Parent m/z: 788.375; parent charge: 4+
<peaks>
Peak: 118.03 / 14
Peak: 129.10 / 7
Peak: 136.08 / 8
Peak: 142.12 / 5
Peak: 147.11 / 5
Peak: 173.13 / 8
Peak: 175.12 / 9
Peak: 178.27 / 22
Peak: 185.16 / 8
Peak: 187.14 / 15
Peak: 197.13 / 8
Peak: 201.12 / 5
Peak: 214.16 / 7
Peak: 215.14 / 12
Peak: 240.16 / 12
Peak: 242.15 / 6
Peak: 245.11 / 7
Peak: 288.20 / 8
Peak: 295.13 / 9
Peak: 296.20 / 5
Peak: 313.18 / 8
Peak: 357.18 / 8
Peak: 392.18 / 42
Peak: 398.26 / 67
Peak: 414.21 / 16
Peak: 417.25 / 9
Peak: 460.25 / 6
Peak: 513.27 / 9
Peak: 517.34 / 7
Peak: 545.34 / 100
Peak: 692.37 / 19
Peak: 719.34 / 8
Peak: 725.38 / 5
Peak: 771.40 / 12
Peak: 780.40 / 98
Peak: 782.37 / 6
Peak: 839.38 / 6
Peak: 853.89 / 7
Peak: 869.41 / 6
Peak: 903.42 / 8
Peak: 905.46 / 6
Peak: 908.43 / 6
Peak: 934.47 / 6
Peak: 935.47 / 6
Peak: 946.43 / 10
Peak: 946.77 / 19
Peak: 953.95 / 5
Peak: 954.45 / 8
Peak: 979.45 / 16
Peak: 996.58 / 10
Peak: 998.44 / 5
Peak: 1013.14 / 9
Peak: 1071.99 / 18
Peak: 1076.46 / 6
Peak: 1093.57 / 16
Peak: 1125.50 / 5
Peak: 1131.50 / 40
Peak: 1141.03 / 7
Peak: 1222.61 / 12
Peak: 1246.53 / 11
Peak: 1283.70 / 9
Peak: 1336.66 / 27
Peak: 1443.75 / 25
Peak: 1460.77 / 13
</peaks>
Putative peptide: ITVDEALEHPYLSIWHDPADEPVC(cam)SEK - 0.90
Monoisotopic mass: 3149.4652 Da
Explained intensity: 21%
Backbone bonds with an ion: 8 of 26
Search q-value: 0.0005
Source protein: Mitogen-activated protein kinase SLT2/MPK1 (SLT2, Q00772)
Protein positions: 307-333
Protein's organism: Saccharomyces cerevisiae
Order not shown by the fragments: D4-H9, P10-H16, P18-E21, P22-E26
Fragment annotation: y10+ (1131.50), y24+++ isotope (946.77), y18++ (1071.99), y25+++ (979.45), a2+ (187.14), b2+ (215.14), y11+ (1246.53), y24+++ (946.43), y26+++ (1013.14), y6+ (719.34), Imm-Y (136.08), b2-H2O+ (197.13), y1-H2O+ (129.10), y1+ (147.11), b3-H2O+ (296.20)

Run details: Sample species: Saccharomyces cerevisiae. Sample conditions: material: recombinant full-length Sgo1 with condensin holo-complex; treatment: BS3 crosslinking; extract: gel band, GluC then trypsin digest. Proteins were digested with trypsin. Spectrometer: Orbitrap Fusion Lumos.